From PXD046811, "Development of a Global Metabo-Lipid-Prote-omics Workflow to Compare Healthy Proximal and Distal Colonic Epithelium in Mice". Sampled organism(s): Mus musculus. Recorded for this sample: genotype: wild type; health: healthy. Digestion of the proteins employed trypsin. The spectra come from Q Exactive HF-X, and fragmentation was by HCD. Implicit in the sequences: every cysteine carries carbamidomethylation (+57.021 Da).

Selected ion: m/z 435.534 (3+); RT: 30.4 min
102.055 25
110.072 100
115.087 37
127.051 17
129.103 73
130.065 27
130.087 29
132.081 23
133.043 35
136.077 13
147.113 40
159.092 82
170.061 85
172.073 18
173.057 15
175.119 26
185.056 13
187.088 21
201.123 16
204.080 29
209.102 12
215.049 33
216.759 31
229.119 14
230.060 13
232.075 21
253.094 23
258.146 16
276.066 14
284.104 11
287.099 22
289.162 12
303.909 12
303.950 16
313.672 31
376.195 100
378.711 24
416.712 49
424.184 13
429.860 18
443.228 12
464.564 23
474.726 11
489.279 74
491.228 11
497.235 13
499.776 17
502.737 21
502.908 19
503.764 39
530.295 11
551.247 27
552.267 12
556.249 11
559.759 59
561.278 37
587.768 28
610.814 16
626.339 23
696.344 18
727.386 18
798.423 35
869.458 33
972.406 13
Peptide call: WNGDDREGVEK, 99%
Elemental formula: C54H81N17O21; Monoisotopic mass: 1303.5793 Da; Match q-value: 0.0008; Measured neutral mass: 1303.580 Da
Peak annotations: 102.055 [imm(E)], 129.103 [y1-H2O], 130.087 [y1-NH3], 147.113 [y1], 159.092 [imm(W)], 258.146 [y2-H2O], 284.104 [b2-NH3], 287.099 [internal NGD], 416.712 [y7++], 429.860 [precursor-NH3+++], 502.737 [y9++], 551.247 [y10-NH3++], 559.759 [y10++]
Probably co-isolated: ACDGNVDHAATHISNR (4+, m/z 435.20): 175.119 [y1], 232.075 [b2], 289.162 [y2], 376.195 [y3], 489.279 [y4], 626.339 [y5], 727.386 [y6], 798.423 [y7], 869.458 [y8]